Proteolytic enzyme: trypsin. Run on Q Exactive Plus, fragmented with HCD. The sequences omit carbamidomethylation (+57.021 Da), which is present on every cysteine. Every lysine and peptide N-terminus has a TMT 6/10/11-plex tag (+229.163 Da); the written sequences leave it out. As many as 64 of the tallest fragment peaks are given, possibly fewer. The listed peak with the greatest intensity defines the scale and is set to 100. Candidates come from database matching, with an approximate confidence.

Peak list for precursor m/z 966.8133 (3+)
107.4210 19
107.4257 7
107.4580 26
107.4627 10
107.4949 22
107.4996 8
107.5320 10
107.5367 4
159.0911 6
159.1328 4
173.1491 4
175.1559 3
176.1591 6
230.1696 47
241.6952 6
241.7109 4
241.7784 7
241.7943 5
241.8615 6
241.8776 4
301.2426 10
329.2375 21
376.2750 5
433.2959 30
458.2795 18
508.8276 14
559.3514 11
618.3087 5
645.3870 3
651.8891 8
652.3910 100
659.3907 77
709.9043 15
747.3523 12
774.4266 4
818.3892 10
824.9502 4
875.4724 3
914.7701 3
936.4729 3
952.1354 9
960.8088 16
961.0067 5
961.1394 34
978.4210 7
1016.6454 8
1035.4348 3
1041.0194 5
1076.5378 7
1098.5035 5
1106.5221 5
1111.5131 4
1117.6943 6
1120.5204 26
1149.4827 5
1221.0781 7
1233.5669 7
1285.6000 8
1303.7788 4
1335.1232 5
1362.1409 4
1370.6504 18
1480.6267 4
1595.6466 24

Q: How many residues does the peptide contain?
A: It contains 19 residues.

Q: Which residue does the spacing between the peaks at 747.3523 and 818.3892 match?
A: It works out to 71.0369, which fits alanine (A) (residue mass 71.0371).

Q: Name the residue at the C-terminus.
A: Lysine, i.e. K.

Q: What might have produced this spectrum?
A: VECEACGNTTEDWTKPEGK
ID confidence: near certain

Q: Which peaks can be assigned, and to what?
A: 159.09 (immonium W); 230.17 (tag ion); 301.24 (a1); 329.24 (b1); 376.28 (y1); 433.30 (y2); 458.28 (b2); 508.83 (y5++); 559.35 (y6++); 618.31 (b3); 645.39 (int(WTK)); 652.39 (y7++); 659.39 (y4); 709.90 (y8++); 747.35 (b4); 774.43 (y9++); 818.39 (b5); 824.95 (y10++); 875.47 (y11++); 960.81 (parent-H2O+++); 961.01 (y13++); 961.14 (parent-NH3+++); 978.42 (b6); 1016.65 (y5); 1035.43 (b7); 1041.02 (y14++); 1076.54 (y15++); 1111.51 (b15-H2O++); 1117.69 (y6); 1120.52 (b15++); 1149.48 (b8); 1221.08 (y17++); 1233.57 (b17++); 1285.60 (y18++); 1303.78 (y7); 1480.63 (b11); 1595.65 (b12)